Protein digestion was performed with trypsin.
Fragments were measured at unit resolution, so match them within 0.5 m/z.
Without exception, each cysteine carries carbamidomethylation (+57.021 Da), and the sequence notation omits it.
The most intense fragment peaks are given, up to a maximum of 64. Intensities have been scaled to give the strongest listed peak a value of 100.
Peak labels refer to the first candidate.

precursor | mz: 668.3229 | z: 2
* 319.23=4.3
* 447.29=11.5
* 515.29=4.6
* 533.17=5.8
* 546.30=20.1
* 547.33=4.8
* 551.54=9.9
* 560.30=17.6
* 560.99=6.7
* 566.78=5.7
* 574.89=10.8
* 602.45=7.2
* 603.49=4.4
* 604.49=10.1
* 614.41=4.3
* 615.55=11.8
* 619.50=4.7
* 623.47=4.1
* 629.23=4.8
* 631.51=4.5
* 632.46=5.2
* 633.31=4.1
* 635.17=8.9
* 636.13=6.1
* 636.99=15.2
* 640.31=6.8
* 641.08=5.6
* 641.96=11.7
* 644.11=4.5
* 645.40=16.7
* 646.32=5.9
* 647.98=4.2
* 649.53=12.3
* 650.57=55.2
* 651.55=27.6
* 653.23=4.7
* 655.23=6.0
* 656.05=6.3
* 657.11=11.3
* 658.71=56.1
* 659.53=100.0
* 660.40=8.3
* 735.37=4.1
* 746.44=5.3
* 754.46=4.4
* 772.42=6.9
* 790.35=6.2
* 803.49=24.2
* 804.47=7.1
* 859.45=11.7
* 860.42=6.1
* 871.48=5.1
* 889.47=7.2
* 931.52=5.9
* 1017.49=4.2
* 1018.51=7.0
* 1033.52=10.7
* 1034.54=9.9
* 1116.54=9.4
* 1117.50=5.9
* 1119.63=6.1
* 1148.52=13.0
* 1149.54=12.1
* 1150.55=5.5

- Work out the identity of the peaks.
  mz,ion
659.53,parent-H2O(2+)
803.49,y8
546.30,y5
560.30,y11(2+)
645.40,y6
447.29,y4
551.54,y11-H2O(2+)
889.47,b9
804.47,y8 isotope
1018.51,y10
772.42,b8-H2O
790.35,b8
1119.63,y11
931.52,y9
646.32,y6 isotope
533.17,b5
746.44,y7
871.48,b9-H2O
547.33,y5 isotope
515.29,b5-H2O
319.23,y3
1017.49,b10

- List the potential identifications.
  {"SETSQGTVVQDGK": "almost certain"}

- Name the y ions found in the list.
  y3, y4, y5, y6, y7, y8, y9, y10 and y11.

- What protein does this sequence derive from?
  Myosin-XV (CGI_10022042, K1RD93), residues 2239 to 2251 (shared; other genes: 4).

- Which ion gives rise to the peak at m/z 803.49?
  At m/z 803.49: y8, corresponding to the last 8 residues (GTVVQDGK), charge 1+.

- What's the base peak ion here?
  The m/z 659.53 peak is parent-H2O(2+), meaning the whole peptide after loss of water.